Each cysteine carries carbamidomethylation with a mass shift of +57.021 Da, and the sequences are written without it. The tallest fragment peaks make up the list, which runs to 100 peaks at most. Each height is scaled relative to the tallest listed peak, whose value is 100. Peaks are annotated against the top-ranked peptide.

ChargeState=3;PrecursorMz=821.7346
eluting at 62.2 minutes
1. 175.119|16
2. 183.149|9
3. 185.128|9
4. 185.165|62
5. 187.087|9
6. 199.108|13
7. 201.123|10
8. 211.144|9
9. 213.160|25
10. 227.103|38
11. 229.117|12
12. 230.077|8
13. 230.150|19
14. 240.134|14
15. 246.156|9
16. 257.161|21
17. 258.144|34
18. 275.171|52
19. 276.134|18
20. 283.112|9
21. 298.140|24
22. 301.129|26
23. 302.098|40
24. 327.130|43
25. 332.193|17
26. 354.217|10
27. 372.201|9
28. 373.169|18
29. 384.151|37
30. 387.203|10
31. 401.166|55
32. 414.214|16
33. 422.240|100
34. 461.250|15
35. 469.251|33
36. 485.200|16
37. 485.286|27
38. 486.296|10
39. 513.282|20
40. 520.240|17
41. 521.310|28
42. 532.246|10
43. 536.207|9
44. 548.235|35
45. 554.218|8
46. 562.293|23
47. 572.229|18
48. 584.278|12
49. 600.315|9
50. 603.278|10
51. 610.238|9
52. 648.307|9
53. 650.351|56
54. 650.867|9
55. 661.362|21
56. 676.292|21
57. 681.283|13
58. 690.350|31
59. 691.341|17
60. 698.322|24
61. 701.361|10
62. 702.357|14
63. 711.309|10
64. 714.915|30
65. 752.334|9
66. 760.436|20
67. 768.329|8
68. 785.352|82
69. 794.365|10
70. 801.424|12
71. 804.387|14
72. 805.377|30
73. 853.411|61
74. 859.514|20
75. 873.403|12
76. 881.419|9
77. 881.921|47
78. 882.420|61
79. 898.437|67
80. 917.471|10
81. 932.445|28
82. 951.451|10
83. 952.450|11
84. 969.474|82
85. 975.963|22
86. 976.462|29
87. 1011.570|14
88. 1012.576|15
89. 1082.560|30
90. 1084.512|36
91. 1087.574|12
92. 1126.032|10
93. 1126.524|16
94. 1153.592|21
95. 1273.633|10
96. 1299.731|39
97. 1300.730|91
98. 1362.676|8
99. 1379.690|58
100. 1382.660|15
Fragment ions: 332.193 [y(3)], 469.251 [y(4)], 584.278 [y(5)], 698.322 [y(6)], 785.352 [y(7)], 898.437 [y(8)], 1082.560 [y(10)], 1153.592 [y(11)], 1379.690 [y(13)], 690.350 [y(13) 2+], 853.411 [y(17) 2+], 881.921 [y(18) 2+], 932.445 [y(19) 2+], 975.963 [y(20) 2+], 213.160 [b(2)], 513.282 [b(5)], 600.315 [b(6)], 701.361 [b(7)], 969.474 [b(11)], 1084.512 [b(12)], 201.123 [y(2)-NH3], 768.329 [y(7)-NH3], 881.419 [y(8)-NH3], 952.450 [y(9)-NH3], 1362.676 [y(13)-NH3], 873.403 [y(18)-NH3 2+], 185.165 [a(2)], 485.286 [a(5)], 230.077 [GGD internal], 298.140 [PEA internal], 301.129 [GGW internal], 327.130 [PGGD internal], 882.420 [y(18) 2+ iso1], 976.462 [y(20) 2+ iso1]
Best match: LVGGWSTGPGGDPEALALSNDHNAK (confident)
PTMs: none | Elemental formula: C106H163N31O37 | Calculated monoisotopic mass: 2462.1826 Da | Precursor mass error: -0.3 ppm | Share of listed intensity explained: 44% | Bond coverage: 15 of 24 | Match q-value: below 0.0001 | Species: Ectocarpus siliculosus | Measured neutral mass: 2462.182 Da | Stretches of unproven order: L1-V2, G3-W5, P9-G11, P13-E14, L16-A17, N23-K25

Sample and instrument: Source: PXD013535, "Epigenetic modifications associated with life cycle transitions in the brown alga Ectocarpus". The sample was obtained from Ectocarpus siliculosus. Histones acid-extracted from isolated nuclei, TCA-precipitated, separated on 14% SDS-PAGE; bands excised and digested with trypsin/LysC (or chymotrypsin, ArgC, elastase); nanoLC-MS/MS on Q Exactive HF-X or TripleTOF 6600, Mascot search. Conditions of this sample: strain: Ec32; material: histones from isolated nuclei; extract: acid-extracted histones, SDS-PAGE gel band, protease digest. Proteins were proteolysed with trypsin. Instrument used: Q Exactive HF-X. Fragmentation used: HCD.